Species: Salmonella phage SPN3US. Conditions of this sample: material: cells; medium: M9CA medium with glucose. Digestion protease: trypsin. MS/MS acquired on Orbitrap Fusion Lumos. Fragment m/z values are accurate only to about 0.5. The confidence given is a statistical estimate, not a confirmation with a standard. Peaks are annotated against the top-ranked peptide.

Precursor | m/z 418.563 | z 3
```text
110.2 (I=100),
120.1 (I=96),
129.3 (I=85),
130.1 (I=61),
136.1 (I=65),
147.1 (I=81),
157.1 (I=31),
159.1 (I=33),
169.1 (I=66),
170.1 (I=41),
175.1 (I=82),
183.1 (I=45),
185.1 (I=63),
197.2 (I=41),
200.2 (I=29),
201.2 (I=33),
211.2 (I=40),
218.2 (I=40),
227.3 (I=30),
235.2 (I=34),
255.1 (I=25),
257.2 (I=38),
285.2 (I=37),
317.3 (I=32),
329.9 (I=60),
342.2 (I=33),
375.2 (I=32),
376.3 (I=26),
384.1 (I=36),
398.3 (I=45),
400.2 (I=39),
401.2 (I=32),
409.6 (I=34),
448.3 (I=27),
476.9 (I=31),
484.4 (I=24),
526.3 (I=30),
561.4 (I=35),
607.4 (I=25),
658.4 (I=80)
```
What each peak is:
* 147.1 = y1
* 218.2 = y2
* 317.3 = y3
* 448.3 = y4
* 561.4 = y5
* 658.4 = y6
* 329.9 = y6^2+
* 398.3 = y7^2+
* 200.2 = y2-H2O
* 185.1 = a2
* 110.2 = Imm-H
* 120.1 = Imm-F
Candidates, best first:
1) DPVFHPLMVAK, 0.99
Modified residues: none
Chemical formula: C59H92N14O14S
Calculated monoisotopic mass: 1252.6638 Da
Explained intensity: 38%
Cleavages seen: 7 of 10
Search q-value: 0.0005
From protein: Uncharacterized protein (SPN3US_0036, G5DEC9)
Observed mass: 1252.667 Da